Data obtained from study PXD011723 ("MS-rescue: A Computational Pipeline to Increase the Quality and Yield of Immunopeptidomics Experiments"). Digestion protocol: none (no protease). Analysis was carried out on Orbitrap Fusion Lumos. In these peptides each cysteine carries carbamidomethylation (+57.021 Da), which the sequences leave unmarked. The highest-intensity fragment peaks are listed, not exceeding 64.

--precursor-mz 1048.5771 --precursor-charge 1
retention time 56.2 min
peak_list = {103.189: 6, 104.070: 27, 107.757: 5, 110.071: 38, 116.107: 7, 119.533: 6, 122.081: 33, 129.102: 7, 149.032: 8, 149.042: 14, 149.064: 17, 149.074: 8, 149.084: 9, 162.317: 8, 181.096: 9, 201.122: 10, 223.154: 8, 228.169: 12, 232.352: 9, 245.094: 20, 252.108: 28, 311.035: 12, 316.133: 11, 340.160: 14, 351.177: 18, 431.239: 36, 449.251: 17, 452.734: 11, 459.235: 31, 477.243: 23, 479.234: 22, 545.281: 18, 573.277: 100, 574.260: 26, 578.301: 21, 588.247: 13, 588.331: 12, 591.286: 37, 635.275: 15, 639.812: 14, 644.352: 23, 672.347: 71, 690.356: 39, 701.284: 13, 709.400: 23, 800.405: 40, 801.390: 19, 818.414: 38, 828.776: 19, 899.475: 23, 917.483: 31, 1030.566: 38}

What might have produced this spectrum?
- EPLHNVQVL (confidence 0.99)

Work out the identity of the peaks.
b5-H2O (573.277), b6-H2O (672.347), b7-H2O (800.405), b6 (690.356), b7 (818.414), imm. H (110.071), precursor-H2O (1030.566), b5 (591.286), b8 (917.483), b4-H2O (459.235), internal-HN (252.108), b5-NH3 (574.260), b8-H2O (899.475), y6 (709.400), b4 (477.243), internal-HNVQ (479.234), b7-NH3 (801.390), internal-HNV (351.177), a4 (449.251)

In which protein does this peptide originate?
Mitotic checkpoint serine/threonine-protein kinase BUB1 (BUB1, O43683), residues 160 to 168.

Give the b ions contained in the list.
b4, b5, b6, b7 and b8.

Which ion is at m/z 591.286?
m/z 591.286 represents b5, namely the first 5 residues (EPLHN), charge 1+.

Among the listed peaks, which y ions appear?
y6.